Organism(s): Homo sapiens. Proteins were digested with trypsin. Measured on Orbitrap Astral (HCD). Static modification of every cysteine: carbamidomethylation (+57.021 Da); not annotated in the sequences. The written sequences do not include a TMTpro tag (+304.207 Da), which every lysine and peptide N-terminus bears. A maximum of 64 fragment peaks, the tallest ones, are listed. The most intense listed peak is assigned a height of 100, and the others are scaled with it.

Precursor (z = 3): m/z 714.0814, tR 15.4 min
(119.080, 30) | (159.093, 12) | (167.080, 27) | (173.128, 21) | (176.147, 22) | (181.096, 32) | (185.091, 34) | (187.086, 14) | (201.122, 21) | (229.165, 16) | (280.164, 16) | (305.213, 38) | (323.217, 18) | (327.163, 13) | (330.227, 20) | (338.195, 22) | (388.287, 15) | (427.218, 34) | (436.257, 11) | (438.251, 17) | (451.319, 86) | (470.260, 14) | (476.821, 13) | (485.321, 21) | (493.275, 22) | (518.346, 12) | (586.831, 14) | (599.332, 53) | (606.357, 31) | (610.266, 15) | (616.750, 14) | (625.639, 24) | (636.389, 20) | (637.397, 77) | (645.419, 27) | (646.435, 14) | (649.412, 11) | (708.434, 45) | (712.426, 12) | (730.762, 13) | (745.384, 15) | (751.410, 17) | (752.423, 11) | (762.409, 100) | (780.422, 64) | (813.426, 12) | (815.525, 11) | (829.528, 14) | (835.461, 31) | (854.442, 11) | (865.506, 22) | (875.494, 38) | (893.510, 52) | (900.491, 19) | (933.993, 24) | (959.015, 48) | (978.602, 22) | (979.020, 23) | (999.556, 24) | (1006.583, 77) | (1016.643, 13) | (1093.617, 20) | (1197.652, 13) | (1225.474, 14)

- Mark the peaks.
  451.319 -> y1+ +K, 637.397 -> y2+ +W, 708.434 -> y3+ +A, 436.257 -> b1+ +M, 493.275 -> b2+ +G, 606.357 -> b3+ +I, 780.422 -> b5+ +SS, 893.510 -> b6+ +L, 1006.583 -> b7+ +L, 762.409 -> b5-H2O+, 875.494 -> b6-H2O+, 752.423 -> a5+, 865.506 -> a6+, 427.218 -> int PSLE, 159.093 -> imm(W), 305.213 -> intact tag

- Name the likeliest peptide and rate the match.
  MGISSLLPSLEAWK, near certain

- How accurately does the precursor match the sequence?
  The calculated value is m/z 714.0826, and the resulting error is -1.6 ppm.

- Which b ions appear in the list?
  b1, b2, b3, b5, b6 and b7.

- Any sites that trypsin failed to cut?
  No, none.